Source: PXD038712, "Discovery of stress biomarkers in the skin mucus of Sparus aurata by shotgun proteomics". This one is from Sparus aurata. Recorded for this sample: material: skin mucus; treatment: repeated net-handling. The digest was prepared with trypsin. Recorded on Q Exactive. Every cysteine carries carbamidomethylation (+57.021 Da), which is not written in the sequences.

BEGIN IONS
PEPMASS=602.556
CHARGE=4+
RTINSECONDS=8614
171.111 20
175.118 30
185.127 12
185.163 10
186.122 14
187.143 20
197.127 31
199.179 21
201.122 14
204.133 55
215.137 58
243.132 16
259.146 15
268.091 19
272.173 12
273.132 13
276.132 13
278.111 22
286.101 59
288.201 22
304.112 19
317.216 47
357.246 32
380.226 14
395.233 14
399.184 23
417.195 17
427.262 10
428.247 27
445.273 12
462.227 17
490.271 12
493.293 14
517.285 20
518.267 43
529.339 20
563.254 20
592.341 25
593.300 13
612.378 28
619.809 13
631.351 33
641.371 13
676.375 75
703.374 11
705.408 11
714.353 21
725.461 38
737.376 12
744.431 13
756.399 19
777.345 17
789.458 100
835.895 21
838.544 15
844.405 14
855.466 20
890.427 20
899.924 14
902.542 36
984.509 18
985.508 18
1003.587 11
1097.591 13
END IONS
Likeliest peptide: QGVLHLLNSVHMDQDQFQLGK (good)
Chemical formula: C105H167N31O32S | Calculated mass: 2406.2114 Da | Intensity explained: 28% | Protein match: Osteoclast-stimulating factor 1 (myo1eb, A0A671UE07) | Taxon: Sparus aurata | Precursor neutral mass: 2406.195 Da | Residues whose order the peaks leave open: Q1-D15, G20-K21
Annotated peaks:
m/z 204.133: y2
m/z 317.216: y3
m/z 518.267: b5-NH3
m/z 631.351: b6-NH3
m/z 428.247: y4-NH3
m/z 592.341: y5
m/z 835.895: b15-NH3²⁺
m/z 714.353: b13-NH3²⁺
m/z 517.285: b5-H2O
m/z 259.146: b5-H2O²⁺
m/z 380.226: b4-H2O
m/z 844.405: b15²⁺
m/z 186.122: y2-H2O
m/z 899.924: b16-NH3²⁺
m/z 744.431: b7-NH3
m/z 445.273: y4
m/z 703.374: y6-NH3
m/z 427.262: y4-H2O